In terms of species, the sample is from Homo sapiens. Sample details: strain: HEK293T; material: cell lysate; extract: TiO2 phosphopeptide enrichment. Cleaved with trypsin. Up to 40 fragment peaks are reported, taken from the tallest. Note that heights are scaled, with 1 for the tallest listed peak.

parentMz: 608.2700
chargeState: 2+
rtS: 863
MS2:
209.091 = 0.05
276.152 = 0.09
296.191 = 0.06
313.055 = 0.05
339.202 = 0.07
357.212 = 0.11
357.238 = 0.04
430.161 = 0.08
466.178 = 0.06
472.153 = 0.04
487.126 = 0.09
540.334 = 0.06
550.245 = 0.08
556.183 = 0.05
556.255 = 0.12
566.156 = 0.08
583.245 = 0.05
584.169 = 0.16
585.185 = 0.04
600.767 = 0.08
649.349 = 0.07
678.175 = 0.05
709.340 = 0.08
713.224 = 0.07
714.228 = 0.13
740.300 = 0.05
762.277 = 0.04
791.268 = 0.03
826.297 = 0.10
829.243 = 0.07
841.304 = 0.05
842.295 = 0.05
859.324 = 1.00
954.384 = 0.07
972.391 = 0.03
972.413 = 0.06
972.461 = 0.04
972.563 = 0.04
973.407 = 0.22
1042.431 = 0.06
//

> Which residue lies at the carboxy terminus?
K (lysine).

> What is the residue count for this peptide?
Its length is 9 residues.

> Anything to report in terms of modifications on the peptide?
Yes. The peptide carries the following: phosphorylation on Y6.

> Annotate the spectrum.
276.152 = y2 | 762.277 = y5 | 859.324 = y6 | 430.161 = y6²⁺ | 972.413 = y7 | 357.212 = b3 | 841.304 = y6-H2O | 842.295 = y6-NH3 | 954.384 = y7-H2O | 339.202 = b3-H2O

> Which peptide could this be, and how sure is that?
DKLPNY(ph)EEK 0.99